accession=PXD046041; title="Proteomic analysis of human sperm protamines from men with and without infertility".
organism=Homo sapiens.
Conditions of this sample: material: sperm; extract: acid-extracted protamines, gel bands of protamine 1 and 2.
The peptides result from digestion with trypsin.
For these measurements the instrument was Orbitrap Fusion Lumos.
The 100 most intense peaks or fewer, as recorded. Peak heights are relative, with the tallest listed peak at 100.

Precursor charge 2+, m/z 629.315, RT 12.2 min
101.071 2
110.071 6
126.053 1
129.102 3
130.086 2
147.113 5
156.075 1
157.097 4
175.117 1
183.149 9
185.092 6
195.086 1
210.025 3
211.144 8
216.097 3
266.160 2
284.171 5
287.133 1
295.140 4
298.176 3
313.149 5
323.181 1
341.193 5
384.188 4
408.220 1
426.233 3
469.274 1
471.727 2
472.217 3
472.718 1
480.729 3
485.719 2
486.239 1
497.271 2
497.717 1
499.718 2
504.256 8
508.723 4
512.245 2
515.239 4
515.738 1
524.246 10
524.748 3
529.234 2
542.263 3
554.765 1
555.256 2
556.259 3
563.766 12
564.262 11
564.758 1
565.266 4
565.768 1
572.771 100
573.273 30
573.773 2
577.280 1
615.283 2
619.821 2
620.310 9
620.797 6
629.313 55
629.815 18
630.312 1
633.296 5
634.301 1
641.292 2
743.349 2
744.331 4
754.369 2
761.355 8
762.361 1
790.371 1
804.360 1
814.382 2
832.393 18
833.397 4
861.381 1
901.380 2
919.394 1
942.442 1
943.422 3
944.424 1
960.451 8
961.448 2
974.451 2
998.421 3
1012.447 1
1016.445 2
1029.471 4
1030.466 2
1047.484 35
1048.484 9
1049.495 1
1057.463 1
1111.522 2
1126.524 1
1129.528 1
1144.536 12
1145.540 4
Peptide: IPSQAQEYGHK
Certainty: firm, 99%
PTMs: none | Theoretical neutral mass: 1256.6149 Da | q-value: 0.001 | From protein: Semenogelin-2 (SEMG2, Q02383) | Location: 392-402 | Taxon: Homo sapiens | Neutral mass: 1256.615 Da
Labelled peaks: {"147.113": "y1", "284.171": "y2", "341.193": "y3", "504.256": "y4", "633.296": "y5", "761.355": "y6", "832.393": "y7", "960.451": "y8", "480.729": "y8^2", "1047.484": "y9", "524.246": "y9^2", "1144.536": "y10", "572.771": "y10^2", "211.144": "b2", "298.176": "b3", "426.233": "b4", "497.271": "b5", "754.369": "b7", "974.451": "b9", "1111.522": "b10", "556.259": "b10^2", "129.102": "y1-H2O", "130.086": "y1-NH3", "266.160": "y2-H2O", "323.181": "y3-H2O", "615.283": "y5-H2O", "743.349": "y6-H2O", "744.331": "y6-NH3", "814.382": "y7-H2O", "942.442": "y8-H2O", "943.422": "y8-NH3", "471.727": "y8-H2O^2", "472.217": "y8-NH3^2", "1029.471": "y9-H2O", "515.239": "y9-H2O^2", "1126.524": "y10-H2O", "563.766": "y10-H2O^2", "408.220": "b4-H2O", "183.149": "a2", "469.274": "a5", "620.310": "parent-H2O^2", "620.797": "parent-NH3^2", "629.313": "parent^2", "157.097": "internal-PS-CO", "185.092": "internal-PS", "195.086": "internal-GH", "216.097": "internal-SQ", "287.133": "internal-SQA", "295.140": "internal-PSQ-H2O", "313.149": "internal-PSQ", "384.188": "internal-PSQA", "512.245": "internal-PSQAQ", "101.071": "Q immonium", "110.071": "H immonium", "472.718": "y8-NH3^2 isotope", "515.738": "y9-H2O^2 isotope", "524.748": "y9^2 isotope", "564.262": "y10-H2O^2 isotope", "573.273": "y10^2 isotope", "573.773": "y10^2 2nd isotope", "629.815": "parent^2 isotope", "630.312": "parent^2 2nd isotope", "634.301": "y5 isotope", "762.361": "y6 isotope", "833.397": "y7 isotope", "944.424": "y8-NH3 isotope", "961.448": "y8 isotope", "1030.466": "y9-H2O isotope", "1048.484": "y9 isotope", "1049.495": "y9 2nd isotope", "1145.540": "y10 isotope"}